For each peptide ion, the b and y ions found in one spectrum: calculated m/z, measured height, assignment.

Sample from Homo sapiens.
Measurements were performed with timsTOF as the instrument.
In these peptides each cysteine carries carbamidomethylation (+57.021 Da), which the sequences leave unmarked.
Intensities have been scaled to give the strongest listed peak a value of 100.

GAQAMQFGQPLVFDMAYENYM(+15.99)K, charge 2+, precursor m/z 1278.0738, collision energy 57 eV
294.148 35 y_2
571.254 67 y_4
587.261 61 b_6
700.297 49 y_5
791.350 25 b_8
863.360 94 y_6
919.409 61 b_9
1327.533 100 y_10
1426.602 55 y_11

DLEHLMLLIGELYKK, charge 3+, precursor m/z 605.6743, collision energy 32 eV
438.271 66 y_3
482.297 61 y_8^2
495.220 34 b_4
551.355 40 y_4
608.304 36 b_5
680.398 12 y_5
737.419 99 y_6
739.344 51 b_6
793.952 28 y_13^2
850.494 24 y_14^2
850.503 50 y_7
852.428 100 b_7
965.512 68 b_8
1207.712 39 y_10
1668.903 5 b_14

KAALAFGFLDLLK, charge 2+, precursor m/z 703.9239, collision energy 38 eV
260.197 100 y_2
373.281 90 y_3
384.261 56 b_4
455.298 49 b_5
488.308 37 y_4
601.392 51 y_5
602.366 45 b_6
659.388 40 b_7
805.482 46 y_7
806.456 8 b_8
919.540 51 b_9
952.550 52 y_8
1023.587 51 y_9
1034.567 60 b_10
1147.651 40 b_11
1260.735 29 b_12
1278.746 29 y_12

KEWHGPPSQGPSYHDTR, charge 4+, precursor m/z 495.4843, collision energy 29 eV
276.167 100 y_2
391.194 71 y_3
528.253 47 y_4
530.744 74 y_9^2
638.305 56 b_5
778.348 28 y_6
932.422 65 y_8
1147.513 26 y_10

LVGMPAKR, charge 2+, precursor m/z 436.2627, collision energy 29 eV
270.181 28 b_3
471.304 43 y_4
602.344 16 y_5
659.366 100 y_6
758.434 18 y_7

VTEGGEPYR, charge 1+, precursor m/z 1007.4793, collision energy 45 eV
435.235 100 y_3
444.209 41 b_5
573.251 67 b_6
678.321 89 y_6
908.411 65 y_8

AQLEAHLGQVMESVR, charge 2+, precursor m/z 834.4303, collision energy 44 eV
313.187 25 b_3
442.230 86 b_4
513.267 37 b_5
621.302 30 y_5
650.326 33 b_6
720.371 39 y_6
763.410 36 b_7
820.431 23 b_8
848.429 14 y_7
905.451 100 y_8
948.490 17 b_9
1018.535 60 y_9
1155.594 30 y_10
1178.599 16 b_11
1226.631 36 y_11
1468.758 26 y_13

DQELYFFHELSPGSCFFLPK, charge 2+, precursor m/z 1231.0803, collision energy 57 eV
244.166 100 y_2
373.135 34 b_3
486.219 73 b_4
504.318 50 y_4
649.283 100 b_5
651.386 71 y_5
796.351 69 b_6
1052.523 63 y_9
1080.479 73 b_8
1381.682 30 y_12
1409.637 44 b_11
1665.809 78 y_14

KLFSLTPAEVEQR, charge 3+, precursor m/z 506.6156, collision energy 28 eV
303.178 100 y_2
389.255 27 b_3
414.714 68 y_7^2
432.220 35 y_3
476.287 34 b_4
531.289 49 y_4
589.371 29 b_5
660.331 85 y_5
690.419 53 b_6
695.372 40 y_12^2
731.368 76 y_6
828.421 52 y_7
858.508 71 b_8
987.551 35 b_9

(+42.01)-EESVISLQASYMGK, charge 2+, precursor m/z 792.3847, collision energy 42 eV
335.175 98 y_3
656.307 55 y_6
784.366 100 y_7
800.404 83 b_7
1249.595 39 b_11
1380.635 71 b_12